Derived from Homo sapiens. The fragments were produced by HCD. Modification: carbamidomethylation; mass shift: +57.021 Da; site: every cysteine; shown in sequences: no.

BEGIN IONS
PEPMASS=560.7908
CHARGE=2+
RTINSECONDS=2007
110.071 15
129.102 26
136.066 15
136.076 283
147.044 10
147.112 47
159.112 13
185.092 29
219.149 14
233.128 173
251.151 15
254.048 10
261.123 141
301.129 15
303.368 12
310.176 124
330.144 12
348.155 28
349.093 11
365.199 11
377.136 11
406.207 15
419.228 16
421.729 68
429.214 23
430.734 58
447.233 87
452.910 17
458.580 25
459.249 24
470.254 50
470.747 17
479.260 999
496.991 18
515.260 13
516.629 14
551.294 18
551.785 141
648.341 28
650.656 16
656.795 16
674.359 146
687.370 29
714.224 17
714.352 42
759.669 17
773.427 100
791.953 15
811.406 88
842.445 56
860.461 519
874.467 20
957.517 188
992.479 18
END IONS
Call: YPSVNIHYK, 0.99
Elemental formula: C53H77N13O14; Mass error: -3.8 ppm; Protein match: C-Jun-amino-terminal kinase-interacting protein 3 (MAPK8IP3, Q9UPT6); Protein's organism: Homo sapiens; Precursor neutral mass: 1119.567 Da; Order not fixed by the main ion series: V4-H7
Peak annotations:
mz,ion
110.071,imm(H)
129.102,y1-H2O+
136.076,imm(Y)
147.112,y1+
185.092,internal PS
233.128,a2+
251.151,internal IH
261.123,b2+
301.129,internal HY
310.176,y2+
330.144,b3-H2O+
348.155,b3+
406.207,b7++
421.729,y7-H2O++
429.214,b4-H2O+
430.734,y7++
470.254,y8-H2O++
470.747,y8-NH3++
479.260,y8++
551.785,parent-H2O++
648.341,internal PSVNIH
773.427,y6+
811.406,b7+
842.445,y7-H2O+
860.461,y7+
957.517,y8+